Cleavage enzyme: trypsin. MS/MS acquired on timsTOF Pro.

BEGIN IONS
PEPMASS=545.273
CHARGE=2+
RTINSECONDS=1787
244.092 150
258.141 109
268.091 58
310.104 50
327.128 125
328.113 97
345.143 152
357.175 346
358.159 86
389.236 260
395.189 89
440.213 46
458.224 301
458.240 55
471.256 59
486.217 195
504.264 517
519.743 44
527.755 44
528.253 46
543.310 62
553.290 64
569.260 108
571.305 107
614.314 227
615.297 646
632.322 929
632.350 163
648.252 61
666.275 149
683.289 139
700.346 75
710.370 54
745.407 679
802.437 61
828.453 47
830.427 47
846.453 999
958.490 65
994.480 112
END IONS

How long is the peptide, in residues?
Length: 9 residues.

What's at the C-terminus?
Residue: lysine (K).

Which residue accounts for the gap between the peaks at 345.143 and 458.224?
They sit 113.081 apart, and that matches leucine or isoleucine (L/I) (residue mass 113.084).

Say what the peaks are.
y_3 +LEK (389.236), y_4 +D (504.264), y_5 +Q (632.322), y_6 +I (745.407), y_7 +T (846.453), b_2 +DQ (244.092), b_3 +T (345.143), b_4 +I (458.224), y_2-H2O (258.141), y_5-H2O (614.314), y_5-NH3 (615.297), b_3-H2O (327.128), b_3-NH3 (328.113), b_4-H2O (440.213), b_5-NH3 (569.260), b_6-H2O (683.289), int(IQD) (357.175), int(DLE) (358.159), int(QTIQ) (471.256), int(QDLE) (486.217)

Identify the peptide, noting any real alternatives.
DQTIQDLEK
Assignment confidence: 99%